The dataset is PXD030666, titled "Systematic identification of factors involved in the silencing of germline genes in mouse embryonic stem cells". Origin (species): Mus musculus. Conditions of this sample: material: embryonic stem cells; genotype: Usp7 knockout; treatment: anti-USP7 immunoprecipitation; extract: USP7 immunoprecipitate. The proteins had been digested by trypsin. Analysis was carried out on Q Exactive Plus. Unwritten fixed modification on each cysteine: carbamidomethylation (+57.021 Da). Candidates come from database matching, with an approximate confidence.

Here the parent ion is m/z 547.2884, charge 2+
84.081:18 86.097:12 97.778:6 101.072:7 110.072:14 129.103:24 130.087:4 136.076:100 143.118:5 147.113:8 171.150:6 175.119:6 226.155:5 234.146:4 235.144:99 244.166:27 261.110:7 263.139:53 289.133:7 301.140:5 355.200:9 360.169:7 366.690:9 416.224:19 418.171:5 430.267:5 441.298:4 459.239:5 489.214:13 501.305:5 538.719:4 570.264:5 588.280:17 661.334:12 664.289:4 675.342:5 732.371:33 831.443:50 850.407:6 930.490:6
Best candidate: YVVACKEPK (0.99)
Formula: C49H80N12O14S
Mass error: -1.4 ppm
Bond coverage: 6 of 8
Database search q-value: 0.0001
Protein match: SAGA-associated factor 29 (Sgf29, Q9DA08)
Location: 283-291
Measured neutral mass: 1092.562 Da
Order taken from the database: Y1-V2, K6-E7
Marked peaks: 84.081 -> imm. K-NH3, 129.103 -> y1-H2O, 130.087 -> y1-NH3, 136.076 -> imm. Y, 147.113 -> y1, 226.155 -> y2-H2O, 235.144 -> a2, 244.166 -> y2, 263.139 -> b2, 289.133 -> internal-CK, 355.200 -> y3-H2O, 360.169 -> internal-ACK, 366.690 -> y6^2+, 416.224 -> y7^2+, 459.239 -> internal-VACK, 489.214 -> internal-ACKE, 501.305 -> y4, 661.334 -> y5, 732.371 -> y6, 831.443 -> y7, 850.407 -> b7